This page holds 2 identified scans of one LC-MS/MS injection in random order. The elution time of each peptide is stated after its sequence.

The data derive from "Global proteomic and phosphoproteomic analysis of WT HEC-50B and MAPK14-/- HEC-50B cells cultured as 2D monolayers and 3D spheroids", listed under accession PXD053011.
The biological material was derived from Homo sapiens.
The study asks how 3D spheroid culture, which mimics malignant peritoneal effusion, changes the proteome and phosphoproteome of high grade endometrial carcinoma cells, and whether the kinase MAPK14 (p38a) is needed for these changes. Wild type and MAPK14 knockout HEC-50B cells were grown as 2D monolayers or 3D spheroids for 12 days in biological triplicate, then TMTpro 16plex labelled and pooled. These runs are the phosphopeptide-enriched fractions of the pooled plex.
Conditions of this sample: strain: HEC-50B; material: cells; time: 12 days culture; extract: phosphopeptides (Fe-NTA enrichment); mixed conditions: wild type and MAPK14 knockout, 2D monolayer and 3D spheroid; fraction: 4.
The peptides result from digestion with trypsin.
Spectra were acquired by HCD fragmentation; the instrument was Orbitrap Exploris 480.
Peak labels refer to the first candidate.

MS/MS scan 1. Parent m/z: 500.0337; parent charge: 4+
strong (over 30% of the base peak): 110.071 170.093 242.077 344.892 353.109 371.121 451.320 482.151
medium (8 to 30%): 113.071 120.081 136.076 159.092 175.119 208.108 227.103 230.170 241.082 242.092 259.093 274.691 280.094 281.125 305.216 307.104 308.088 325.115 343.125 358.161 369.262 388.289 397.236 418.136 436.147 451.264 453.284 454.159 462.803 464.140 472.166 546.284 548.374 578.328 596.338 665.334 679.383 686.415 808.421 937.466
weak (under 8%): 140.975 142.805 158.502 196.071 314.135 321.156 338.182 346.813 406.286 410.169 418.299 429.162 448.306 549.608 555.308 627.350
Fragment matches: y1+ 175.119, y2+ 338.182, y3+ 451.264, y5+ 679.383, y6+ 808.421, y7+ 937.466, b1++ 369.262, b4+++ 397.236, y2-NH3+ 321.156, H immonium 110.071, Y immonium 136.076, W immonium 159.092, tag ion 305.216
Assignment: [TMTpro]-K[TMTpro]WHEEVEIYR - 0.99
tR = 47.6 min

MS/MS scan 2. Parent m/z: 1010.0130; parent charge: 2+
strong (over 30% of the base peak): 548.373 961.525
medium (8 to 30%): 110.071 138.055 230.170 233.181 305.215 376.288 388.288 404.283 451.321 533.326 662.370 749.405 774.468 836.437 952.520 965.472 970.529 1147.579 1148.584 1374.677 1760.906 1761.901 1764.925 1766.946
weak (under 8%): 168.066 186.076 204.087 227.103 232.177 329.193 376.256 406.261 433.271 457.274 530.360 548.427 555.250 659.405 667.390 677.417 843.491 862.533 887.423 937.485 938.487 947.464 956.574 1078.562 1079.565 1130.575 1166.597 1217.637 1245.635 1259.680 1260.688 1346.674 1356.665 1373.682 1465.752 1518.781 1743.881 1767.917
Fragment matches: y1+ 451.321, y2+ 548.373, y3+ 677.417, y4+ 774.468, b1+ 404.283, b2+ 533.326, b3+ 662.370, b4+ 749.405, b5+ 836.437, b6+ 965.472, b7+ 1078.562, y2-H2O+ 530.360, y3-H2O+ 659.405, y5-H3PO4+ 843.491, y6-H3PO4+ 956.574, y9-H3PO4+ 1259.680, b6-H2O+ 947.464, b8-H3PO4+ 1147.579, b10-H3PO4+ 1373.682, a1+ 376.288, a6+ 937.485, int(PE) 227.103, tag ion 305.215, a6+ isotope 938.487, b7+ isotope 1079.565, y9-H3PO4+ isotope 1260.688
Assignment: [TMTpro]-VEESSEIS[Phospho]PEPK[TMTpro] - 0.99
tR = 44.1 min